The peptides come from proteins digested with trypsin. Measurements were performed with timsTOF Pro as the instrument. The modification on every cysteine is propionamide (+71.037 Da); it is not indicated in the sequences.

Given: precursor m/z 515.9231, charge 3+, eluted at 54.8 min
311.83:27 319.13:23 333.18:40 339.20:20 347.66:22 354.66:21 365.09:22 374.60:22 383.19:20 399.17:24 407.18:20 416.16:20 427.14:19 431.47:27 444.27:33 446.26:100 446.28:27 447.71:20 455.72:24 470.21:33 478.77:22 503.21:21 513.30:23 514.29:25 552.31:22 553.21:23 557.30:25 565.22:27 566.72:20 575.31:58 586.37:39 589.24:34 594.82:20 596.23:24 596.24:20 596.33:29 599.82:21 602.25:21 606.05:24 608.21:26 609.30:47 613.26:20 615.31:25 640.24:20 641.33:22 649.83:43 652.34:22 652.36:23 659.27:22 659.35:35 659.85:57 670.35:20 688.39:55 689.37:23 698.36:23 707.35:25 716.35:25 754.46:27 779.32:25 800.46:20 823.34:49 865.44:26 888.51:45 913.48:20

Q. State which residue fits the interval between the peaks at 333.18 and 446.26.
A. The spacing of 113.08 matches leucine or isoleucine (L/I), whose residue mass is 113.08.

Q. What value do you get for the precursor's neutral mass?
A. By the relation M = (m/z − 1.00728) × 3, M is 1544.747 Da.

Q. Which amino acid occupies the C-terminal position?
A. K (lysine).

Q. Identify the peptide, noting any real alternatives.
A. DNQYHSLLELGEK [0.99]

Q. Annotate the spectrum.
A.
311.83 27 ?
319.13 23 ?
333.18 40 y3
339.20 20 ?
347.66 22 ?
354.66 21 ?
365.09 22 ?
374.60 22 ?
383.19 20 ?
399.17 24 ?
407.18 20 ?
416.16 20 ?
427.14 19 ?
431.47 27 ?
444.27 33 ?
446.26 100 y4
446.28 27 ?
447.71 20 ?
455.72 24 ?
470.21 33 ?
478.77 22 ?
503.21 21 ?
513.30 23 ?
514.29 25 ?
552.31 22 ?
553.21 23 ?
557.30 25 y5-H2O
565.22 27 ?
566.72 20 ?
575.31 58 y5
586.37 39 ?
589.24 34 ?
594.82 20 y10 2+
596.23 24 ?
596.24 20 ?
596.33 29 ?
599.82 21 ?
602.25 21 ?
606.05 24 ?
608.21 26 ?
609.30 47 ?
613.26 20 ?
615.31 25 ?
640.24 20 ?
641.33 22 ?
649.83 43 ?
652.34 22 ?
652.36 23 ?
659.27 22 ?
659.35 35 ?
659.85 57 ?
670.35 20 ?
688.39 55 y6
689.37 23 ?
698.36 23 ?
707.35 25 ?
716.35 25 ?
754.46 27 ?
779.32 25 ?
800.46 20 ?
823.34 49 ?
865.44 26 ?
888.51 45 y8
913.48 20 ?